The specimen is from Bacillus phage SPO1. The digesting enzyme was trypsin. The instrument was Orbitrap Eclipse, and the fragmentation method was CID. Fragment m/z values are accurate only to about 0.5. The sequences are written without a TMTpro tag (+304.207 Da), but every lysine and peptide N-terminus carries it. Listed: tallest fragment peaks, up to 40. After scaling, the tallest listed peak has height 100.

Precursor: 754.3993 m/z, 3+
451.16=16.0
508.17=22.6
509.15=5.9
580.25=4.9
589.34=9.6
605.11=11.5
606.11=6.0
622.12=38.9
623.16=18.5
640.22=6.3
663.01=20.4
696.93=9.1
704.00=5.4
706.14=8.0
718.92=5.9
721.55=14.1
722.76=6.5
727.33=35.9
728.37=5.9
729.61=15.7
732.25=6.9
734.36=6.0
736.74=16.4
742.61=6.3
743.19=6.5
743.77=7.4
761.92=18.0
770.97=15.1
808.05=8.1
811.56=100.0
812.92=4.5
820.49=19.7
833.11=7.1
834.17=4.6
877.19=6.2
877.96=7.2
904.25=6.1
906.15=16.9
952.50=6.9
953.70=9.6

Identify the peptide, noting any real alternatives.
SLTNIDNDFESVNGK
ID confidence: high

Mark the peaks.
451.16 is y1, 508.17 is y2, 509.15 is y2 M+1, 589.34 is b8++, 605.11 is y3-NH3, 622.12 is y3, 623.16 is y3 M+1, 663.01 is b9++, 727.33 is b10++, 761.92 is b11-H2O++, 770.97 is b11++ or y11++, 808.05 is y5, 811.56 is b12-H2O++, 820.49 is b12++, 906.15 is b14++